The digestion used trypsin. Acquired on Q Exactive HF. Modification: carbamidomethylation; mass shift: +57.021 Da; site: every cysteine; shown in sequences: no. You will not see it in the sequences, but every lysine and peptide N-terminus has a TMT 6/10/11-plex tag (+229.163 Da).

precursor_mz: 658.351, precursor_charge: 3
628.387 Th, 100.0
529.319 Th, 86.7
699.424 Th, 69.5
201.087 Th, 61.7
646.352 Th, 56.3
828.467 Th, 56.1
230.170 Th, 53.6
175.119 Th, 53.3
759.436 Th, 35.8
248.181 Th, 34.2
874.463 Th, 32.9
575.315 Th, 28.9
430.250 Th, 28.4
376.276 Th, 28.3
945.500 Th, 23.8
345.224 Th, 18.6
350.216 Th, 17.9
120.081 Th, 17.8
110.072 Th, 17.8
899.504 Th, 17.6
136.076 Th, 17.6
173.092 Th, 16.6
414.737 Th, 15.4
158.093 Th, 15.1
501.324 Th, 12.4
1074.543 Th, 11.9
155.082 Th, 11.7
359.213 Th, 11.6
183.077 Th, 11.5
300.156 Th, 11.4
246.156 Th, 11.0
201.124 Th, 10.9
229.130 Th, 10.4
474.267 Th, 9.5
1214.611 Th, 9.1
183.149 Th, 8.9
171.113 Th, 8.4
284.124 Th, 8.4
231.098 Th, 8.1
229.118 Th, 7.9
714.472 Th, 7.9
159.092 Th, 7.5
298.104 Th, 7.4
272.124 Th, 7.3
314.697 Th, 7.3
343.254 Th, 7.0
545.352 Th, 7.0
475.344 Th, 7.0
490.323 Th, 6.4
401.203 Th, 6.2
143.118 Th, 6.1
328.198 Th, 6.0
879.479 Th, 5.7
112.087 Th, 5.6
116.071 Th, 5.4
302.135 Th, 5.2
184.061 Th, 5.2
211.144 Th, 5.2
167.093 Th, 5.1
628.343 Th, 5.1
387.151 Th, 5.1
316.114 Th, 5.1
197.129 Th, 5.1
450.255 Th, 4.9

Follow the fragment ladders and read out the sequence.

Precursor: m/z 658.351; charge: 3+; neutral mass: 1972.031 Da.

y ladder, starting at 19.018 for water plus a proton, read from the C-terminus:
y1 175.119: +156.101 = R
y2 246.156: +71.037 = A
y3 345.224: +99.068 = V
y4 474.267: +129.043 = E
y5 575.315: +101.048 = T
y6 646.352: +71.037 = A
y7 759.436: +113.084 = L/I
y8 874.463: +115.027 = D
y9 945.500: +71.037 = A
y10 1074.543: +129.043 = E
From the last y ion to the whole peptide (MH+): 898.50 = unidentified residues

The b ions, taken from the N-terminus, build up from a proton (1.007):
b1 359.213: +358.206 = E with the terminal +229.16
b2 430.250: +71.037 = A
b3 529.319: +99.069 = V
b4 628.387: +99.068 = V
b5 699.424: +71.037 = A
b6 828.467: +129.043 = E
b7 899.504: +71.037 = A
b(n) 1214.611: +315.107 = a gap that fits E + W (order open)

Record: peptide EAVVAEAEADIATEVAR, matched; mass 1972.032 Da, calculated. The steps do not tell L from I, so the letters chosen there are not shown by the ladders.

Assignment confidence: very high
Assignments: y1 = 175.119 | y2 = 246.156 | y3 = 345.224 | y4 = 474.267 | y5 = 575.315 | y6 = 646.352 | y7 = 759.436 | y8 = 874.463 | y9 = 945.500 | y10 = 1074.543 | b1 = 359.213 | b2 = 430.250 | b3 = 529.319 | b4 = 628.387 | b5 = 699.424 | b6 = 828.467 | b7 = 899.504 | b10 = 1214.611 | y1-NH3 = 158.093 | y2-NH3 = 229.130 | y3-NH3 = 328.198 | y6-H2O = 628.343 | a3 = 501.324 | int AV-CO = 143.118 | int AT-H2O = 155.082 | int AV = 171.113 | int AT = 173.092 | int AE-H2O = 183.077 | int AE = 201.087 | int DI-CO = 201.124 | int DI = 229.118 | int TE = 231.098 | int AEA = 272.124 | int ATE-H2O = 284.124 | int EAD-H2O = 298.104 | int VAE = 300.156 | int ATE = 302.135 | int EAD = 316.114 | int AEAD = 387.151 | int DIAT = 401.203 | R-NH3 immonium = 112.087 | whole tag = 230.170